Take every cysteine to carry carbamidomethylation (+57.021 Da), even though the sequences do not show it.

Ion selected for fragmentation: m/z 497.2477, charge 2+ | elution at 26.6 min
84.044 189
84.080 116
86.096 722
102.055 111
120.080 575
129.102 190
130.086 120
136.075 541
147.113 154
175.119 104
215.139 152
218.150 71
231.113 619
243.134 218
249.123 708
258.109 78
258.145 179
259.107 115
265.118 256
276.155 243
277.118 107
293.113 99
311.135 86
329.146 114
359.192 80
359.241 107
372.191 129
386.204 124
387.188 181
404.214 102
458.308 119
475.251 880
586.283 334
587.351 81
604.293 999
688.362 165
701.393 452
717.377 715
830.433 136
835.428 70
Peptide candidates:
* EFLEAQEK | 99%
Formula: C44H68N10O16
Intensity explained: 73%
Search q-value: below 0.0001
Protein match: Uncharacterized protein (KIW84_074098, A0A9D4VSV0)
Organism: Pisum sativum
Measured neutral mass: 992.481 Da
Residues the ladder does not order: E1-F2
Labelled peaks:
- 147.113: y_1
- 276.155: y_2
- 404.214: y_3
- 475.251: y_4
- 604.293: y_5
- 717.377: y_6
- 359.192: y_6^2
- 277.118: b_2
- 129.102: y_1-18
- 130.086: y_1-17
- 258.145: y_2-18
- 386.204: y_3-18
- 387.188: y_3-17
- 586.283: y_5-18
- 259.107: b_2-18
- 372.191: b_3-18
- 102.055: a_1
- 249.123: a_2
- 215.139: int LE-28
- 243.134: int LE
- 258.109: int QE
- 311.135: int EAQ-18
- 329.146: int EAQ
- 84.044: immonium E-18
- 84.080: immonium K-17
- 86.096: immonium L/I
- 120.080: immonium F

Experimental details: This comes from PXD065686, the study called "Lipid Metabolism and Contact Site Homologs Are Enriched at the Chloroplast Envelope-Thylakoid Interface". This one is from Lathyrus oleraceus. Recorded for this sample: material: chloroplast membrane fraction; extract: sucrose gradient membrane fraction, in-gel tryptic digest. The proteins were cleaved with trypsin. Data acquired on Orbitrap Eclipse.